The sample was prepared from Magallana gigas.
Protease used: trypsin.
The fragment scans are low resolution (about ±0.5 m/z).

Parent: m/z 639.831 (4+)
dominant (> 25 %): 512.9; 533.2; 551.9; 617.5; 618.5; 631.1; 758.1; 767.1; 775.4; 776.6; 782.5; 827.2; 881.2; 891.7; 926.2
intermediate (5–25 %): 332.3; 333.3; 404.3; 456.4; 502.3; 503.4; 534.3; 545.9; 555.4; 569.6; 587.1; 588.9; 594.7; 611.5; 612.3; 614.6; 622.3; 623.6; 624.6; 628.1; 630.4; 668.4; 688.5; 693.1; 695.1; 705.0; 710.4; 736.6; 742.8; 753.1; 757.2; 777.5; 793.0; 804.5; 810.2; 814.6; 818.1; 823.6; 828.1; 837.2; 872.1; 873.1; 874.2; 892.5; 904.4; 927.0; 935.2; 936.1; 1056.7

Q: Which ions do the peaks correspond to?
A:
ion	m/z
y3 +GQK	332.3
y5 +GL	502.3
y6 +D	617.5
y7 +A	688.5
y8 +S	775.4
y9 +E	904.4
y13++	710.4
y14++ +I	767.1
y15++ +L	823.6
y16++ +D	881.2
b5	555.4
b6 +L	668.4
b8++ +QD	456.4
b9++ +L	512.9
b10++ +I	569.6
b12++ +NH	695.1
b13++ +Y	776.6
b14++ +T	827.2
b14+++	551.9
b15++ +E	891.7
b16++ +S	935.2
b19++ +ADG	1056.7
b16-H2O++	926.2
y6 13C	618.5

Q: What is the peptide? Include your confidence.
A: RTLPSLQDLINHYTESADGLGQK (prob. 99%)